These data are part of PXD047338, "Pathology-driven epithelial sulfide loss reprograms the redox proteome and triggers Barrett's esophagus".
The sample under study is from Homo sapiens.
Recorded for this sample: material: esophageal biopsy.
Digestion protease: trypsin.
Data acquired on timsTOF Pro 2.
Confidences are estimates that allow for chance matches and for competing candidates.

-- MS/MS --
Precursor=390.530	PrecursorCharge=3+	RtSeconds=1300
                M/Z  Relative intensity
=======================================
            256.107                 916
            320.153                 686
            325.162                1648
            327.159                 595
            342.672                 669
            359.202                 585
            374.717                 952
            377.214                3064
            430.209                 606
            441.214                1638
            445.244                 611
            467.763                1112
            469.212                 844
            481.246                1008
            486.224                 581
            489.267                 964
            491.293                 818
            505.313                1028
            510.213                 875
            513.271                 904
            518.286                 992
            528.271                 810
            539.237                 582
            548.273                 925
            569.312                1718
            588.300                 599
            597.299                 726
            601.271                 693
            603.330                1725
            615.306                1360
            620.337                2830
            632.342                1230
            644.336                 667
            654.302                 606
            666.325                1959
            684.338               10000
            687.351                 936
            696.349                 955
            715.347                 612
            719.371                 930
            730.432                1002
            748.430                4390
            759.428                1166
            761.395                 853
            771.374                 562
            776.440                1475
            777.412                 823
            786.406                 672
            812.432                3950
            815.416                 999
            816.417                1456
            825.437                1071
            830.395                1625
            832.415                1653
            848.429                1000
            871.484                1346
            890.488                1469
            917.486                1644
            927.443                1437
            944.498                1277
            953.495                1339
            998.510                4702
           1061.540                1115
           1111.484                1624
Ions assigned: y3 +FM[+15.9949]K at 441.214, y4 +K at 569.312, y5 +D at 684.338, y5(2+) at 342.672, y6 +K at 812.432, y7 +W at 998.510, b5 at 601.271, y4-CH4SO at 505.313, y5-CH4SO at 620.337, y5-H2O at 666.325, y6-CH4SO at 748.430, b7-NH3(2+) at 430.209
Candidate: GNWKDKFM[+15.9949]K, almost certain
Elemental formula: C53H80N14O14S
Calculated monoisotopic mass: 1168.5699 Da
Source protein: Leukocyte elastase inhibitor (SERPINB1, P30740)
Position in protein: 169-177
Protein's organism: Homo sapiens
Neutral mass: 1168.568 Da